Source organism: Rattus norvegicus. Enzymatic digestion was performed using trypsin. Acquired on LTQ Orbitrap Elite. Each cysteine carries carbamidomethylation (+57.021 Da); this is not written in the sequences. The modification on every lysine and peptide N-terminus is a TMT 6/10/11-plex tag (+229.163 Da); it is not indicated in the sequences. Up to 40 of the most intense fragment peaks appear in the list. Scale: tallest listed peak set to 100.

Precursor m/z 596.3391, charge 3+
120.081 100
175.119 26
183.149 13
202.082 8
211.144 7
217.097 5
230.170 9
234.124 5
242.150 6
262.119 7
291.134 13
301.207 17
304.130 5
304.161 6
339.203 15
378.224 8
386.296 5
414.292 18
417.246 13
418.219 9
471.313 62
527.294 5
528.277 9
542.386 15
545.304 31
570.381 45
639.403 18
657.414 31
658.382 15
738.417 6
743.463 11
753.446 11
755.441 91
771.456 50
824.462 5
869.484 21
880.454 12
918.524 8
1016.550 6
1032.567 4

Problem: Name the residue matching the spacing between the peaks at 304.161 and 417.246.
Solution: The residue mass of leucine or isoleucine (L/I) is 113.084, which matches the gap of 113.085.

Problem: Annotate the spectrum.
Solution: 175.119 y1+ | 304.161 y2+ | 417.246 y3+ | 545.304 y4+ | 658.382 y5+ | 755.441 y6+ | 378.224 y6++ | 869.484 y7+ | 1016.550 y8+ | 301.207 b1+ | 414.292 b2+ | 471.313 b3+ | 570.381 b4+ | 657.414 b5+ | 771.456 b6+ | 918.524 b7+ | 1032.567 b8+ | 527.294 y4-H2O+ | 528.277 y4-NH3+ | 738.417 y6-NH3+ | 639.403 b5-H2O+ | 753.446 b6-H2O+ | 386.296 a2+ | 542.386 a4+ | 743.463 a6+ | 183.149 PL-CO internal | 202.082 SN internal | 211.144 PL internal | 234.124 NF-CO internal | 242.150 LQ internal | 262.119 NF internal | 339.203 PLQ internal | 120.081 F immonium | 230.170 cleaved tag

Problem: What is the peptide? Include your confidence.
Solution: AIGVSNFNPLQIER (99%)

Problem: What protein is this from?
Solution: Aldo-keto reductase family 1 member B1 (Akr1b1, P07943), residues 156 to 169; the same sequence is also encoded elsewhere (other genes: 2).

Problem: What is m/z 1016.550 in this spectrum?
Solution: Peak at m/z 1016.550, assigned y8+: the last 8 residues (FNPLQIER), charge 1+.